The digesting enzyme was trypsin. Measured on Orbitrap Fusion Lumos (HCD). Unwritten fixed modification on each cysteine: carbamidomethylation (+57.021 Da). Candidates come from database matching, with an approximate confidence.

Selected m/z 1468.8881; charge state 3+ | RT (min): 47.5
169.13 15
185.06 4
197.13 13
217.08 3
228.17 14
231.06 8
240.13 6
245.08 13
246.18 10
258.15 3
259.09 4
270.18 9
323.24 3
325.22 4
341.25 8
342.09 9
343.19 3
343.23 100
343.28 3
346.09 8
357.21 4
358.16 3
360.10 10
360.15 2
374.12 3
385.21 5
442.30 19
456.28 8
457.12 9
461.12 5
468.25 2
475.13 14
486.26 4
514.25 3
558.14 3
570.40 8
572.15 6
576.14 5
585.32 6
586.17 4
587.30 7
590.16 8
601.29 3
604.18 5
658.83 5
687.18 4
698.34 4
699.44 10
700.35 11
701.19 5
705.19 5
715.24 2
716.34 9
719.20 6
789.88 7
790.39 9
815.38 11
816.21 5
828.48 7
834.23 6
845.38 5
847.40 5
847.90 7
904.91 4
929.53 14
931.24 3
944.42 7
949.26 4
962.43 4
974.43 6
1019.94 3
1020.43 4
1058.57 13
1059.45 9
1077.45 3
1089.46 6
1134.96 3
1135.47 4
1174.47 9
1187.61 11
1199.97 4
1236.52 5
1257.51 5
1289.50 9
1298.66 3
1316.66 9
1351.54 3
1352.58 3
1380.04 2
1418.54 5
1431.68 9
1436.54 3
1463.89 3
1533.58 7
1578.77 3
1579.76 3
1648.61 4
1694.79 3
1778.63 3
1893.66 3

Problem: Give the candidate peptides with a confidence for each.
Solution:
#1 VKLDEDDEDDDEDDEDDEDDDDDDFDEEETEEKVPVK | 99%

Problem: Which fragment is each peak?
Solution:
- 169.13: internal VP-CO
- 197.13: internal VP
- 217.08: internal DE-CO
- 228.17: b2
- 231.06: internal DD
- 240.13: internal EK-H2O
- 245.08: internal DE
- 246.18: y2
- 258.15: internal EK
- 259.09: internal EE
- 323.24: b3-H2O
- 325.22: y3-H2O
- 341.25: b3
- 342.09: internal DED-H2O
- 343.23: y3
- 346.09: internal DDD
- 357.21: internal KLD
- 358.16: internal LDE
- 360.10: internal DED
- 442.30: y4
- 456.28: b4
- 461.12: internal DDDD
- 475.13: internal DEDD
- 486.26: internal KLDE
- 570.40: y5
- 585.32: b5
- 658.83: y11^2
- 699.44: y6
- 700.35: b6
- 716.34: y12^2
- 789.88: y13^2
- 790.39: y13^2+i
- 815.38: b7
- 828.48: y7
- 847.40: y14^2
- 847.90: y14^2+i
- 904.91: y15^2
- 929.53: y8
- 944.42: b8
- 962.43: y16^2
- 1019.94: y17^2
- 1058.57: y9
- 1059.45: b9
- 1077.45: y18^2
- 1134.96: y19^2
- 1135.47: y19^2+i
- 1174.47: b10
- 1187.61: y10
- 1289.50: b11
- 1298.66: y11-H2O
- 1316.66: y11
- 1418.54: b12
- 1431.68: y12
- 1436.54: y24^2
- 1533.58: b13
- 1578.77: y13
- 1648.61: b14

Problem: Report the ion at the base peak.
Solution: At m/z 343.23: y3, corresponding to the last 3 residues (PVK), charge 1+.

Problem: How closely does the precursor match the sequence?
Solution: Computed m/z 1468.8865, giving +1.1 ppm error.

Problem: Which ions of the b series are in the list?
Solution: b2, b3, b4, b5, b6, b7, b8, b9, b10, b11, b12, b13 and b14.